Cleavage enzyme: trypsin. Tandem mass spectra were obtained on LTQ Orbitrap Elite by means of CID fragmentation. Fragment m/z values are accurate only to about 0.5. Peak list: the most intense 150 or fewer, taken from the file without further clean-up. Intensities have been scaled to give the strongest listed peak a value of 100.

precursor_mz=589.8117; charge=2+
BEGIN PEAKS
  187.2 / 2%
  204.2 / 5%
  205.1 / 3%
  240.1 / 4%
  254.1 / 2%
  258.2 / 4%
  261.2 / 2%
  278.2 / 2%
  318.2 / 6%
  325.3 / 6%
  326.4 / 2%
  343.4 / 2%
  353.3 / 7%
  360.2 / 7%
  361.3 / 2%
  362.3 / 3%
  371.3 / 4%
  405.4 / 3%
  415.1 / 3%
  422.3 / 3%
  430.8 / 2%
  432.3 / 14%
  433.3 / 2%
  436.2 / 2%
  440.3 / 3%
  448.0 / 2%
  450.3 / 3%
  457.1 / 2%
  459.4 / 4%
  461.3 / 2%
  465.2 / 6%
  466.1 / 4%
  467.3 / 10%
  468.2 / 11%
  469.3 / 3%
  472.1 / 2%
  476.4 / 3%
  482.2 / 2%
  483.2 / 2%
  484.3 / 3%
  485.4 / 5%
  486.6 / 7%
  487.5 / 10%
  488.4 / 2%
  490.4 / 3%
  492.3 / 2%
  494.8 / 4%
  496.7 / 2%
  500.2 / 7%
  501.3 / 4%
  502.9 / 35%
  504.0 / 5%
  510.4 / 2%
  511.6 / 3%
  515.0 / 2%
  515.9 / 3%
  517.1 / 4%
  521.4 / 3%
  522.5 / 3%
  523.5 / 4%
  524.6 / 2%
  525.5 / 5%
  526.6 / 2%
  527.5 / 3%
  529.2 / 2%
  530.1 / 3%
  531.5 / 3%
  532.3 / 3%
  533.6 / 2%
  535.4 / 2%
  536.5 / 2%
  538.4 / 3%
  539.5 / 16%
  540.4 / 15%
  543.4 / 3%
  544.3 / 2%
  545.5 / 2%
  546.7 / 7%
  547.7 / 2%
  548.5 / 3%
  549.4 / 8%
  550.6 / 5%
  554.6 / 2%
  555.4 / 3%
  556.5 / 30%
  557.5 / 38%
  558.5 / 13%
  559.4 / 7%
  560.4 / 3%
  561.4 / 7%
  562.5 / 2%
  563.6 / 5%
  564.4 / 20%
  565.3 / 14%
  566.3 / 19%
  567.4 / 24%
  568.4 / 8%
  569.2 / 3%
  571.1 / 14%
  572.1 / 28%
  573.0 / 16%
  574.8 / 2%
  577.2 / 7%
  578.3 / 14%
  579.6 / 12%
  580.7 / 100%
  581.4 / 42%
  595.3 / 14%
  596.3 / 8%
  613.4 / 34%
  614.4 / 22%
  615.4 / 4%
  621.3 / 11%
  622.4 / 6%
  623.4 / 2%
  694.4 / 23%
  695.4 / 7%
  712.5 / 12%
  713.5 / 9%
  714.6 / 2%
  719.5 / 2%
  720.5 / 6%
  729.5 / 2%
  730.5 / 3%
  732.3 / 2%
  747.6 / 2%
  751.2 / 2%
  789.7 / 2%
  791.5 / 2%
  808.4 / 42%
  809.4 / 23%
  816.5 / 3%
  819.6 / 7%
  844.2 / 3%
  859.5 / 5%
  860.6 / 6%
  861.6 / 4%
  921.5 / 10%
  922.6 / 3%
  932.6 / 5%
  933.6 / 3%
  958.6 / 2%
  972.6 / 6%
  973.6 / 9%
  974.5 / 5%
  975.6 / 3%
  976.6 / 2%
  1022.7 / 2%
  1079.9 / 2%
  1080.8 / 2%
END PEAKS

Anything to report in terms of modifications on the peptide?
No modifications to list.

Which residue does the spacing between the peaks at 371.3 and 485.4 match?
They sit 114.1 apart, and that matches asparagine (N) (residue mass 114.0).

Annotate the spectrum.
204.2 = y2+; 318.2 = y3+; 432.3 = y4+; 595.3 = y5+; 694.4 = y6+; 808.4 = y7+; 921.5 = y8+; 258.2 = b3+; 371.3 = b4+; 485.4 = b5+; 578.3 = y5-NH3+; 502.9 = y9-H2O++; 240.1 = b3-H2O+; 353.3 = b4-H2O+; 467.3 = b5-H2O+; 468.2 = b5-NH3+; 566.3 = b6-H2O+; 567.4 = b6-NH3+; 580.7 = precursor-H2O++; 433.3 = y4+ 13C; 469.3 = b5-NH3+ 13C; 568.4 = b6-NH3+ 13C; 695.4 = y6+ 13C; 809.4 = y7+ 13C; 922.6 = y8+ 13C

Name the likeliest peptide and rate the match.
VGTLNVYNNGK, 99%

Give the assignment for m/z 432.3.
The peak at m/z 432.3 belongs to y4+, i.e. the last 4 residues (NNGK), charge 1+.

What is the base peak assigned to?
The ion observed at m/z 580.7 is precursor-H2O++. It represents the whole peptide after loss of water.

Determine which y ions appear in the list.
y2, y3, y4, y5, y6, y7 and y8.